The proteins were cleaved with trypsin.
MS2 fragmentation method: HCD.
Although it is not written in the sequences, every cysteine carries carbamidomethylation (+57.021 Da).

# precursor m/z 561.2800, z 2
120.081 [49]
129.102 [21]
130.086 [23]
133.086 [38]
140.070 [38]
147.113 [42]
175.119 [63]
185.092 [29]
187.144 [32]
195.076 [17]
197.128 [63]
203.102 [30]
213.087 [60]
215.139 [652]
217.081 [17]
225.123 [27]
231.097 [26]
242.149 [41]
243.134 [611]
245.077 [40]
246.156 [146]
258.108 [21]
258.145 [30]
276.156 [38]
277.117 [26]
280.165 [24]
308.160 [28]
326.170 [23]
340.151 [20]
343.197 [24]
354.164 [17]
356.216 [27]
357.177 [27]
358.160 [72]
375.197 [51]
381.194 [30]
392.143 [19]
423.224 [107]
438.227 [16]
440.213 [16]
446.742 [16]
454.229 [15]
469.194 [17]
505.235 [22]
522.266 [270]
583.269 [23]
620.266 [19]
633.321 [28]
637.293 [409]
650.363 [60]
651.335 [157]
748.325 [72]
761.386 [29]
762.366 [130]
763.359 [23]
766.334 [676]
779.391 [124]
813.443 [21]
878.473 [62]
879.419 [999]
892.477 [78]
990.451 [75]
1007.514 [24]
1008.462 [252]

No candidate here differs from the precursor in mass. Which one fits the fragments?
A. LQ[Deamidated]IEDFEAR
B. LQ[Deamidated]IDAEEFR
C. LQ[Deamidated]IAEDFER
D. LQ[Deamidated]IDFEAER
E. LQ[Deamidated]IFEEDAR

A - LQ[Deamidated]IEDFEAR.

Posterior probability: 99%
Peak annotations: y1 = 175.119, y2 = 246.156, y3 = 375.197, y4 = 522.266, y5 = 637.293, y6 = 766.334, y7 = 879.419, y7 2+ = 440.213, y8 = 1008.462, b2 = 243.134, b3 = 356.216, y4-NH3 = 505.235, y5-NH3 = 620.266, y6-H2O = 748.325, y8-H2O = 990.451, b2-H2O = 225.123, a2 = 215.139, ED-CO internal = 217.081, ED internal = 245.077, FE internal = 277.117, IED-H2O internal = 340.151, IED internal = 358.160, EDF internal = 392.143, imm F = 120.081